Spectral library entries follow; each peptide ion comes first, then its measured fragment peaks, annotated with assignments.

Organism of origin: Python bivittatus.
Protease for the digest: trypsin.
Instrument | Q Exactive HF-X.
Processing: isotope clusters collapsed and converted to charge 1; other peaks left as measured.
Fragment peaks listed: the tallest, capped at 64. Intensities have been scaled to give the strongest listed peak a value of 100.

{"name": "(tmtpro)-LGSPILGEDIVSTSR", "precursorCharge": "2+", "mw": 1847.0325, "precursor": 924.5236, "ms2": [[110.072,2],[120.081,1],[136.076,1],[175.119,5,"y1"],[230.170,5],[233.180,2],[245.124,1,"y2-NH3"],[305.214,6,"whole tag"],[323.225,2],[390.303,6,"a1"],[415.181,1,"internal-LGED"],[418.298,13,"b1"],[450.230,2,"y4"],[451.320,3],[475.320,5,"b2"],[534.357,4,"a3"],[544.341,1,"b3-H2O"],[549.299,1,"y5"],[562.352,11,"b3"],[662.383,16,"y6"],[744.494,2,"a5"],[772.489,6,"b5"],[777.410,4,"y7"],[885.573,5,"b6"],[906.452,1,"y8"],[942.595,1,"b7"],[963.474,6,"y9"],[971.488,2],[1071.637,2,"b8"],[1076.558,5,"y10"],[1186.663,6,"b9"],[1189.644,1,"y11"],[1286.694,15,"y12"],[1299.747,2,"b10"],[1373.727,4,"y13"],[1398.817,1,"b11"],[1430.748,15,"y14"],[1543.833,3],[1615.865,2],[1618.874,3],[1669.884,5],[1673.900,6],[1686.901,27],[1691.917,49],[1716.896,3],[1804.009,2],[1818.028,1],[1830.028,6],[1848.038,100,"parent"]]}
P(correct): 99%

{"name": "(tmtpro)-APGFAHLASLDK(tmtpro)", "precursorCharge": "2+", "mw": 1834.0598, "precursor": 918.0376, "ms2": [[110.072,5,"H immonium"],[230.170,14],[232.177,3],[233.180,6],[251.150,3,"internal-HL"],[304.230,2],[305.214,18,"whole tag"],[322.187,3,"internal-AHL"],[348.257,22,"a1"],[373.187,3,"internal-PGFA"],[375.248,2],[376.251,84,"b1"],[388.288,5],[451.320,39,"y1"],[482.251,5],[510.246,11,"internal-PGFAH"],[530.326,6,"b3"],[566.347,15,"y2"],[595.335,5],[623.330,13,"internal-PGFAHL"],[649.399,7,"a4"],[677.395,14,"b4"],[679.431,9,"y3"],[694.368,11],[748.431,17,"b5"],[763.389,2],[766.464,23,"y4"],[781.399,4],[837.500,33,"y5"],[857.496,8,"a6"],[876.474,3],[885.490,27,"b6"],[894.483,4],[929.515,3],[950.585,20,"y6"],[970.579,5,"a7"],[998.575,15,"b7"],[1009.510,14],[1069.612,13,"b8"],[1087.643,19,"y7"],[1138.633,5,"b9-H2O"],[1156.646,4,"b9"],[1158.680,9,"y8"],[1224.619,2],[1228.641,6],[1251.717,3,"b10-H2O"],[1269.731,2,"b10"],[1281.667,2],[1298.684,7],[1303.703,11],[1362.772,3,"y10"],[1384.755,15,"b11"],[1402.763,2],[1441.809,5,"y11-H2O"],[1459.823,65,"y11"],[1530.859,3],[1602.894,3],[1605.903,4],[1656.913,3],[1660.926,7],[1673.929,30],[1678.946,51],[1817.056,4],[1835.067,100,"parent"]]}
P(correct): 99%

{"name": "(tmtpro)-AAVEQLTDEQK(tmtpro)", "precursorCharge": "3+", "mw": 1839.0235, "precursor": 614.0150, "ms2": [[110.072,10],[147.076,4],[171.076,3],[175.119,3],[187.144,2,"internal-LT-CO"],[189.087,4,"internal-TD-CO"],[197.128,5,"internal-LT-H2O"],[199.071,3,"internal-TD-H2O"],[201.123,2,"internal-VE-CO"],[212.103,3],[214.155,3,"internal-QL-CO"],[215.139,4,"internal-LT"],[217.082,15,"internal-TD"],[229.118,4,"internal-VE"],[230.170,9],[233.180,4],[240.098,20,"internal-EQ-H2O"],[242.150,2,"internal-QL"],[245.077,8,"internal-DE"],[258.108,13,"internal-EQ"],[281.187,5],[305.214,13,"whole tag"],[308.161,5],[312.155,4],[323.225,7],[325.187,3],[326.171,5],[346.124,4,"internal-TDE"],[347.236,2],[348.256,3,"a1"],[376.252,19,"b1"],[388.288,9],[419.294,2,"a2"],[447.289,60,"b2"],[450.316,2],[451.320,74,"y1"],[518.362,7,"a3"],[545.354,2],[546.357,100,"b3"],[561.369,4,"y2-H2O"],[562.352,25,"y2-NH3"],[579.379,35,"y2"],[647.405,5,"a4"],[673.385,10],[675.400,88,"b4"],[690.411,10,"y3-H2O"],[691.396,3,"y3-NH3"],[692.427,11],[708.421,19,"y3"],[775.463,7,"a5"],[785.449,2,"b5-H2O"],[803.459,82,"b5"],[805.435,2,"y4-H2O"],[806.421,3,"y4-NH3"],[823.448,25,"y4"],[888.545,2,"a6"],[906.486,3,"y5-H2O"],[907.474,2,"y5-NH3"],[916.542,12,"b6"],[924.496,20,"y5"],[1017.591,7,"b7"],[1037.580,3,"y6"],[1132.615,2,"b8"],[1682.994,3]]}
P(correct): 99%

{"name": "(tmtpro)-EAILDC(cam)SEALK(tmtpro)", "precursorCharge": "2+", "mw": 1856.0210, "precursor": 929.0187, "ms2": [[110.072,2],[136.076,2],[138.055,6],[141.102,2],[169.097,3],[175.119,2],[179.170,2],[204.086,2],[230.170,14],[232.177,3],[233.180,7],[266.150,2],[305.215,13,"whole tag"],[323.225,5],[352.237,2],[374.146,3],[388.288,5],[404.283,2],[406.262,4,"a1"],[418.298,3],[434.257,19,"b1"],[451.320,37,"y1"],[505.294,24,"b2"],[564.405,15,"y2"],[574.389,2],[590.384,10,"a3"],[618.378,24,"b3"],[635.441,12,"y3"],[647.442,3],[703.465,4,"a4"],[704.955,3],[731.462,11,"b4"],[764.484,5,"y4"],[815.531,21],[817.509,17],[846.489,24,"b5"],[851.517,5,"y5"],[1001.629,5],[1006.521,4,"b6"],[1011.546,15,"y6"],[1058.655,2],[1093.552,4,"b7"],[1096.474,2],[1126.574,11,"y7"],[1195.603,2],[1205.587,3],[1209.552,2],[1222.592,12,"b8"],[1239.657,13,"y8"],[1265.642,3],[1294.636,13],[1353.750,3],[1407.718,12],[1424.780,7],[1553.826,2],[1625.856,3],[1628.869,3],[1679.879,4],[1683.890,3],[1696.894,38],[1701.910,47],[1840.017,7],[1855.119,2],[1858.031,100]]}
P(correct): 99%

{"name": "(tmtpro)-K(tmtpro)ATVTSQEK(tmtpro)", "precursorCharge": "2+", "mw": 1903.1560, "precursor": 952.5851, "ms2": [[230.170,6],[232.177,1],[233.180,2],[305.214,3,"whole tag"],[388.288,2],[451.320,6,"y1"],[580.363,3,"y2"],[708.421,2,"y3"],[709.521,1,"a1"],[737.516,7,"b1"],[795.453,3,"y4"],[808.554,3,"b2"],[896.500,4,"y5"],[909.601,3,"b3"],[980.675,1,"a4"],[995.569,2,"y6"],[1008.670,5,"b4"],[1096.616,3,"y7"],[1109.717,3,"b5"],[1167.654,5,"y8"],[1196.747,1,"b6"],[1297.729,1],[1324.807,2,"b7"],[1443.835,1],[1453.850,5,"b8"],[1471.862,1],[1518.877,2],[1599.955,4],[1671.989,2],[1675.001,4],[1703.015,1],[1725.006,2],[1730.023,5],[1743.026,20],[1748.042,47],[1776.037,2],[1860.135,2],[1886.147,6],[1904.161,100,"parent"]]}
P(correct): 99%